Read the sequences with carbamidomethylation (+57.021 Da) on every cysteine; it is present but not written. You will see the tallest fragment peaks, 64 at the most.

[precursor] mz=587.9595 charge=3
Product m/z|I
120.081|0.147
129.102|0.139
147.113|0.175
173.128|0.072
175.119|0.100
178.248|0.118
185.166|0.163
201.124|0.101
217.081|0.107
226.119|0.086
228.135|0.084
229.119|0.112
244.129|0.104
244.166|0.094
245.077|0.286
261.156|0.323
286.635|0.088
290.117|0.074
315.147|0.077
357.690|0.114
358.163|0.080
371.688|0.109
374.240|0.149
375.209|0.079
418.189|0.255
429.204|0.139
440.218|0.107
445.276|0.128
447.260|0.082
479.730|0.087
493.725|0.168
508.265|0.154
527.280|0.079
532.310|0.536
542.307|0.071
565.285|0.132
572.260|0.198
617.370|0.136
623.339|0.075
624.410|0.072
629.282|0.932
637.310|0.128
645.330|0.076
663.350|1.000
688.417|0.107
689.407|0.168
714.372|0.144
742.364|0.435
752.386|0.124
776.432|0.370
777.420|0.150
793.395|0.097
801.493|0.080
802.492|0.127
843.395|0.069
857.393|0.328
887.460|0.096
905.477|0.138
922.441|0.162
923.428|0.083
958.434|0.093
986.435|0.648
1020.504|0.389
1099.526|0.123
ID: M(ox)RNPGGIDEIMSAINK (prob. 99%)
Monoisotopic mass: 1760.8549 Da
Precursor mass error: +1.0 ppm
Share of listed intensity explained: 76%
Cleavages seen: 12 of 15
Organism: Caenorhabditis elegans
Order taken from the database: M1-N3, P4-G5
Peak assignments: y1 at 147.113, y2 at 261.156, y3 at 374.240, y4 at 445.276, y5 at 532.310, y6 at 663.350, y7 at 776.432, y8 at 905.477, y9 at 1020.504, b3 at 418.189, b5 at 572.260, b5 2+ at 286.635, b6 at 629.282, b6 2+ at 315.147, b7 at 742.364, b7 2+ at 371.688, b8 at 857.393, b8 2+ at 429.204, b9 at 986.435, b9 2+ at 493.725, b10 at 1099.526, y1-H2O at 129.102, y2-NH3 at 244.129, y8-H2O at 887.460, b5-CH4SO at 508.265, b6-CH4SO at 565.285, b8-CH4SO at 793.395, b9-CH4SO at 922.441, a7 at 714.372, int(ID-CO) at 201.124, int(DE-CO) at 217.081, int(IN) at 228.135, int(ID) at 229.119, int(DE) at 245.077, int(MSA) at 290.117, int(IDE) at 358.163, int(PGGID) at 440.218

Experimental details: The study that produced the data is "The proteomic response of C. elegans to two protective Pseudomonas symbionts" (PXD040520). Organism of origin: Caenorhabditis elegans. Conditions of this sample: material: whole body; genotype: wild type; treatment: Pseudomonas lurida MYb11; time: 12 h post L4 (young adult); medium: peptone-free medium plates. Enzyme: trypsin. MS2 spectra: HCD, acquired on Orbitrap Fusion Lumos.